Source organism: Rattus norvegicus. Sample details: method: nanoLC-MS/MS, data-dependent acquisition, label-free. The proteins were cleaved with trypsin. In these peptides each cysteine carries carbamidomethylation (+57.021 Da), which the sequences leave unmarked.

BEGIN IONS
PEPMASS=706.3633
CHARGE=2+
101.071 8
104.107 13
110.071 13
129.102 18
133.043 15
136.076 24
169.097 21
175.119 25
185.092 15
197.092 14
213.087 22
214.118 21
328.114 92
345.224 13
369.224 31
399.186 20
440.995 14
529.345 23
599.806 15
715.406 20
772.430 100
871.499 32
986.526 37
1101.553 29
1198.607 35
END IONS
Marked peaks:
- y8, 772.43
- internal PDD, 328.11
- y10, 986.53
- y12, 1198.61
- y9, 871.50
- y11, 1101.55
- y5, 529.35
- internal PD, 213.09
- b2, 214.12
- y7, 715.41
- internal PD-28, 185.09
- y12^2, 599.81
- b2-17, 197.09
- y3, 345.22
Match: VNPDDVGGEALGRL [99%]
Modifications: none
Monoisotopic mass: 1410.7103 Da
Matched intensity: 70%
Bond coverage: 8 of 13
Neutral mass: 1410.712 Da
Peptide ends: one end was not made by the enzyme